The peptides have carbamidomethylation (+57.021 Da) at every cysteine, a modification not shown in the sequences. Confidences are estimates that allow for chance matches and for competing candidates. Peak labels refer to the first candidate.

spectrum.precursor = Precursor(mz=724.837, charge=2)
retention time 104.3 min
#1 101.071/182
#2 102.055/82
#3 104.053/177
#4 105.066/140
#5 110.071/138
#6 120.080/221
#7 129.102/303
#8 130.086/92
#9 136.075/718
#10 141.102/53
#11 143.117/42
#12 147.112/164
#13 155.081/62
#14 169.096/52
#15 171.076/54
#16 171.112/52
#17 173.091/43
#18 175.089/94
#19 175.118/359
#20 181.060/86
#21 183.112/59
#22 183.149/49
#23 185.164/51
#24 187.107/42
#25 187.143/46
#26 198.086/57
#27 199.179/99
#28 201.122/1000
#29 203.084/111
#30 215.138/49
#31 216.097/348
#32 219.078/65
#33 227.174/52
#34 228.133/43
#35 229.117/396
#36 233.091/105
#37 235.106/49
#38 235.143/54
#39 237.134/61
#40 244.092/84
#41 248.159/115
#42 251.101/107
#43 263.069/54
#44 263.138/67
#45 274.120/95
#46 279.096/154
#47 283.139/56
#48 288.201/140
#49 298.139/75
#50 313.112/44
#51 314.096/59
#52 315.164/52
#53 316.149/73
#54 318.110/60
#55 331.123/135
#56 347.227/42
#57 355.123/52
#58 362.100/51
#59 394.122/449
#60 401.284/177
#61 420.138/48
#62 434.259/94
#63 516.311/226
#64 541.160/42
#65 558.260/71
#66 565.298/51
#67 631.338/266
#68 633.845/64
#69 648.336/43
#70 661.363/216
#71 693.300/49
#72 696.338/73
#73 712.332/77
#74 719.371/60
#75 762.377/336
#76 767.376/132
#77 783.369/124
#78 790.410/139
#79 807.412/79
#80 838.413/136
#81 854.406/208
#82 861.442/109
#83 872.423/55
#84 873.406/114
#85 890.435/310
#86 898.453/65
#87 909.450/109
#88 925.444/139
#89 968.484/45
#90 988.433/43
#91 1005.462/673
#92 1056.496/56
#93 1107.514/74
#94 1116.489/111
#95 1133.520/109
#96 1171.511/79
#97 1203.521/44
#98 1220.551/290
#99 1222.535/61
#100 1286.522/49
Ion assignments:
175.12 y1 +R
288.20 y2 +L
401.28 y3 +I
516.31 y4 +D
631.34 y5 +D
762.38 y6 +M
890.44 y7 +Q
1005.46 y8 +D
1133.52 y9 +Q
1220.55 y10 +S
229.12 b2 +DL
316.15 b3 +S
872.42 y7-H2O
873.41 y7-NH3
988.43 y8-NH3
1116.49 y9-NH3
558.26 y9-H2O++
1203.52 y10-NH3
298.14 b3-H2O
201.12 a2
313.11 int. SQD-H2O
331.12 int. SQD
362.10 int. MDD
101.07 immonium Q
104.05 immonium M
Candidates: {"DLSQDQMDDILR": "high, 99%"}
PTMs: none | Formula: C58H97N17O24S | Explained intensity: 42% | Bond coverage: 10 of 11 | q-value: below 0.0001 | Precursor neutral mass: 1447.659 Da | Residues the ladder does not order: D1-L2
Probably co-isolated: YDDM[+15.9949]AAAMMSVTK (2+), giving y1 147.11, y2 248.16, b2 279.10, y3 347.23, b3 394.12, y4 434.26, b4 541.16, y5 565.30, y6 696.34, y7 767.38, y8 838.41, y9 909.45, y11 1171.51

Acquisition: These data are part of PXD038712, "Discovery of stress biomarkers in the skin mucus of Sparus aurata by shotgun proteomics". Species of origin: Sparus aurata. Experimental condition: material: skin mucus; treatment: hypoxia. Proteolytic enzyme: trypsin. Analysis was carried out on Q Exactive.